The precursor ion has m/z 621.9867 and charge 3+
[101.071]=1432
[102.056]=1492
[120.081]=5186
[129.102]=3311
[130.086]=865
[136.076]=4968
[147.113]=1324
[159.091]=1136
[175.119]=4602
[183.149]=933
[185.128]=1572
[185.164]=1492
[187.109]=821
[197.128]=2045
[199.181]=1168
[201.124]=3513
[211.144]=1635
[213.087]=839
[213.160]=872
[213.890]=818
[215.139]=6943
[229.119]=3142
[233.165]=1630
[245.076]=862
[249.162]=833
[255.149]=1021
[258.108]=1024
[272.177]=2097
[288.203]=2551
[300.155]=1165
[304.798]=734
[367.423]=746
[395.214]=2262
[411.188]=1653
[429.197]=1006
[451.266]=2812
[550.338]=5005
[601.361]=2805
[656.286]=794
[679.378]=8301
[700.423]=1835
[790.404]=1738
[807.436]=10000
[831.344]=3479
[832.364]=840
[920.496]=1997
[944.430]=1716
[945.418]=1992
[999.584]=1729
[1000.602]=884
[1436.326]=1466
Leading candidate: DKNQTEDLLQEVYIR [99%]
Modified residues: none
Theoretical neutral mass: 1862.9374 Da
Error: +0.5 ppm
Cleavages seen: 8 of 14
Taxon: Bacillus subtilis
Order taken from the database: D1-D7
Identified fragments: 175.119: y1 +R, 288.203: y2 +I, 451.266: y3 +Y, 550.338: y4 +V, 679.378: y5 +E, 807.436: y6 +Q, 831.344: b7, 944.430: b8 +L, 790.404: y6-NH3, 395.214: y6-H2O++, 201.124: int. DL-CO, 229.119: int. DL, 245.076: int. ED, 258.108: int. QE, 101.071: immonium Q, 102.056: immonium E, 136.076: immonium Y

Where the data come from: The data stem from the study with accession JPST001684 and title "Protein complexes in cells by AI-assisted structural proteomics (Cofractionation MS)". Species: Bacillus subtilis subsp. subtilis str. 168. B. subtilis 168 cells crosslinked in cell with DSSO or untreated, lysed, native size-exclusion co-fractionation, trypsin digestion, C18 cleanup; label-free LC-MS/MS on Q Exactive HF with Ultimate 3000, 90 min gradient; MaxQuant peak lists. The sample: strain: 168. The digestion used trypsin.